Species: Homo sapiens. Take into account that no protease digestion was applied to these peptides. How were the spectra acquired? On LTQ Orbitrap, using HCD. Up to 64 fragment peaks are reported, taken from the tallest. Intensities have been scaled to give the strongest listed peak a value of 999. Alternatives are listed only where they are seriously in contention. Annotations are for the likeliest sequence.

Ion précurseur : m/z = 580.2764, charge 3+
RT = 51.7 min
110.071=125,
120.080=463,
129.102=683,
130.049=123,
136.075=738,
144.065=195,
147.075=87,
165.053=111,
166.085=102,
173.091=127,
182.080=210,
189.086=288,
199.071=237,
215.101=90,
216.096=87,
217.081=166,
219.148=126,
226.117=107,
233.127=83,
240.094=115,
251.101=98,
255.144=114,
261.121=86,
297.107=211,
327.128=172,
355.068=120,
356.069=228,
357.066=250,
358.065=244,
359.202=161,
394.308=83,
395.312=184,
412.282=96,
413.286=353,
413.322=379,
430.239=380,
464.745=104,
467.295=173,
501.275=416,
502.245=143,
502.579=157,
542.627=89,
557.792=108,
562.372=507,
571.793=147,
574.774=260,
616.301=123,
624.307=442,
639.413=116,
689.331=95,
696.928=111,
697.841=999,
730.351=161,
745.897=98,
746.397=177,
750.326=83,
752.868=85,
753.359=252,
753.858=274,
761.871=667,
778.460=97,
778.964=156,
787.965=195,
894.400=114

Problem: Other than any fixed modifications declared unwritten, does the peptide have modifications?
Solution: Modifications to report: none.

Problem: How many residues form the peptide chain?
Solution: Residue count: 15.

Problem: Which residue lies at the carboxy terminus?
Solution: Arginine, R.

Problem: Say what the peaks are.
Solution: 120.080 (Imm-F); 189.086 (a2); 199.071 (b2-H2O); 217.081 (b2); 255.144 (y2-NH3); 327.128 (b3-H2O); 359.202 (y3); 430.239 (y4); 501.275 (y5); 574.774 (y10 2+); 616.301 (y6); 624.307 (y11 2+); 689.331 (y12-NH3 2+); 697.841 (y12 2+); 730.351 (y7); 752.868 (y13-H2O 2+); 753.359 (y13-NH3 2+); 753.858 (y13-NH3 2+ M+1); 761.871 (y13 2+)

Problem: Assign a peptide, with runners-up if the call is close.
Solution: DTQFVRFDNDAASPR, firm

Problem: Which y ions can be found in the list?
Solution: y3, y4, y5, y6, y7, y10, y11, y12 and y13.